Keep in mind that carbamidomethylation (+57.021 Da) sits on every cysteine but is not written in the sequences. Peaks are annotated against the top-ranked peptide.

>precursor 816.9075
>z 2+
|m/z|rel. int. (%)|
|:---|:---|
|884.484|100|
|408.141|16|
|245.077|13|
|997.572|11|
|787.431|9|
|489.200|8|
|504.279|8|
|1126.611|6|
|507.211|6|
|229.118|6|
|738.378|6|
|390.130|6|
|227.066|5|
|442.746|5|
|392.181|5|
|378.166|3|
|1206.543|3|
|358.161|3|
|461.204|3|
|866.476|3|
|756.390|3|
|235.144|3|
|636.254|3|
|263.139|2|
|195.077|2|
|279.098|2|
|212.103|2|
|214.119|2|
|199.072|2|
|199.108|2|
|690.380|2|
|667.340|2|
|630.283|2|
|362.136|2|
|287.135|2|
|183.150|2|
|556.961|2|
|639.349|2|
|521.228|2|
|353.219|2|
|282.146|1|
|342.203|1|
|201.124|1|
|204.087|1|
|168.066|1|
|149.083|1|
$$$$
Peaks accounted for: [(504.279, "y5"), (690.380, "y7 +SV"), (787.431, "y8 +P"), (884.484, "y9 +P"), (442.746, "y9^2"), (997.572, "y10 +L"), (1126.611, "y11 +E"), (245.077, "b2 +ED"), (408.141, "b3 +Y"), (507.211, "b4 +V"), (636.254, "b5 +E"), (201.124, "y2-NH3"), (866.476, "y9-H2O"), (227.066, "b2-H2O"), (390.130, "b3-H2O"), (489.200, "b4-H2O"), (229.118, "VE internal"), (235.144, "YV-CO internal"), (263.139, "YV internal"), (279.098, "DY internal"), (282.146, "PPS internal"), (287.135, "SQA internal"), (342.203, "VEL internal"), (378.166, "DYV internal"), (392.181, "YVE internal")]
Plausible peptides:
1. EDYVELPPSVSQAAK (confidence 99%)
PTMs: none
Chemical formula: C72H113N17O26
Calculated monoisotopic mass: 1631.8043 Da
Precursor mass error: -2.3 ppm
Matched intensity: 83%
Backbone bonds with an ion: 8 of 14
Protein match: Cytokine receptor common subunit beta (Csf2rb, P26955)
Residues: 763-777
Protein's organism: Mus musculus
Neutral mass: 1631.800 Da

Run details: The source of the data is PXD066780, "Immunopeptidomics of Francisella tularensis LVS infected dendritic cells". Sample preparation did not include digestion with a protease. Instrument used: Q Exactive.